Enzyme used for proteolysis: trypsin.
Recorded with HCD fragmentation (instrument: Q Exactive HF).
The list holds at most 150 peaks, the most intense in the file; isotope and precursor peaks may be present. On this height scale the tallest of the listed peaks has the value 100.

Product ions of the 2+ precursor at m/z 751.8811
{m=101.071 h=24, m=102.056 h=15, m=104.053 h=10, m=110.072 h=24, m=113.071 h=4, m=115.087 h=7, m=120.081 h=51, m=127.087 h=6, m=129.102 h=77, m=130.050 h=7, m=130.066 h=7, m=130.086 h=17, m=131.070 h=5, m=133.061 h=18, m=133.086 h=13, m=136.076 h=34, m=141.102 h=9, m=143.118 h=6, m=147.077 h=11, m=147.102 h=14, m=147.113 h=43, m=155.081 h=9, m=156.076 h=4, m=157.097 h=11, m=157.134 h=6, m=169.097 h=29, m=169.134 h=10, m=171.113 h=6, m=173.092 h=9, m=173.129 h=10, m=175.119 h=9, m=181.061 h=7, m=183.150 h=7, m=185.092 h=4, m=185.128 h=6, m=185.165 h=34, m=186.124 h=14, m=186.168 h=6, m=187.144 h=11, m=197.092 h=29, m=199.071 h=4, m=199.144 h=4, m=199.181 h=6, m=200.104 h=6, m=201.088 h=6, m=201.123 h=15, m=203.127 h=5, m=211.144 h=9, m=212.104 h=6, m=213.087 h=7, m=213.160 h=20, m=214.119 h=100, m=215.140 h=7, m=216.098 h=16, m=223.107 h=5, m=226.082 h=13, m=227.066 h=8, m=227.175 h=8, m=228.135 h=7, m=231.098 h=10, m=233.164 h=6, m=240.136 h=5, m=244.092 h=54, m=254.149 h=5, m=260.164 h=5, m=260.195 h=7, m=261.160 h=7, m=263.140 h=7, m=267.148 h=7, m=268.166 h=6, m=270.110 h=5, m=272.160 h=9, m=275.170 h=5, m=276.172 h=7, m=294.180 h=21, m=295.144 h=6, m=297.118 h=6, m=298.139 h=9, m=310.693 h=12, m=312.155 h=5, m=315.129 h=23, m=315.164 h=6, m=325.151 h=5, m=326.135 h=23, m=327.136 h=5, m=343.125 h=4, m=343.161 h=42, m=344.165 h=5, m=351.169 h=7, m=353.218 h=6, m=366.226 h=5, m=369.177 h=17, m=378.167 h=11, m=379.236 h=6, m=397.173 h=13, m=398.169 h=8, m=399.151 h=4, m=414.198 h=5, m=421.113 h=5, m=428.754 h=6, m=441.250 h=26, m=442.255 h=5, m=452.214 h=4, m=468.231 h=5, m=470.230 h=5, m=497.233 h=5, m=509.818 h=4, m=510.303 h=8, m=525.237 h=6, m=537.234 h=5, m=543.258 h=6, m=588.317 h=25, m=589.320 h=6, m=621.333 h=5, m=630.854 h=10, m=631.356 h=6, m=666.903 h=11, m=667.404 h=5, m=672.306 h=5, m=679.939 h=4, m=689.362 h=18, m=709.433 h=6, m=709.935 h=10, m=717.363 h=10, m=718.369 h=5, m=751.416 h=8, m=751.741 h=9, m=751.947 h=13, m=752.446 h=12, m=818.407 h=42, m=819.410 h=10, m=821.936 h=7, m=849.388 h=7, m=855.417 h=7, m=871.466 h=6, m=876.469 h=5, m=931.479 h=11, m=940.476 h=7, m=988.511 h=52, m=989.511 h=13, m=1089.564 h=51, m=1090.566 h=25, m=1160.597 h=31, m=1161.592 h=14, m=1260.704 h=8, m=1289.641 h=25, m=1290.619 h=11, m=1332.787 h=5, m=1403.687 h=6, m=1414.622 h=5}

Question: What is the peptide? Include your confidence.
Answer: VNEATGITEFFFK
Probability correct: 99%

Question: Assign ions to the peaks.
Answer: 102.06: Imm-E | 120.08: Imm-F | 129.10: y1-H2O | 130.09: y1-NH3 | 143.12: internal GI-CO | 147.11: y1 | 155.08: internal AT-H2O | 171.11: internal GI | 173.09: internal AT | 186.12: a2 | 187.14: internal IT-CO | 197.09: b2-NH3 | 201.09: internal EA | 213.09: internal TE-H2O | 214.12: b2 | 215.14: internal IT | 216.10: internal NE-CO | 226.08: internal NE-H2O | 231.10: internal TE | 244.09: internal NE | 254.15: internal TGI-H2O | 267.15: internal FF-CO | 272.16: internal TGI | 276.17: y2-H2O | 294.18: y2 | 295.14: internal FF | 297.12: internal NEA-H2O | 315.13: internal NEA | 315.16: a3 | 325.15: b3-H2O | 326.14: b3-NH3 | 327.14: b3-NH3 M+1 | 343.16: b3 | 344.17: b3 M+1 | 378.17: internal TEF | 397.17: b4-NH3 | 414.20: b4 | 441.25: y3 | 442.26: y3 M+1 | 497.23: b5-H2O | 525.24: internal TEFF | 588.32: y4 | 589.32: y4 M+1 | 717.36: y5 | 718.37: y5 M+1 | 818.41: y6 | 819.41: y6 M+1 | 988.51: y8 | 989.51: y8 M+1 | 1089.56: y9 | 1090.57: y9 M+1 | 1160.60: y10 | 1161.59: y10 M+1 | 1289.64: y11 | 1403.69: y12

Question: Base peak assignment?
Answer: The signal at m/z 214.119 is annotated b2: the first 2 residues (VN), charge 1+.

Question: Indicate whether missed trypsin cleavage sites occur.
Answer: No, none.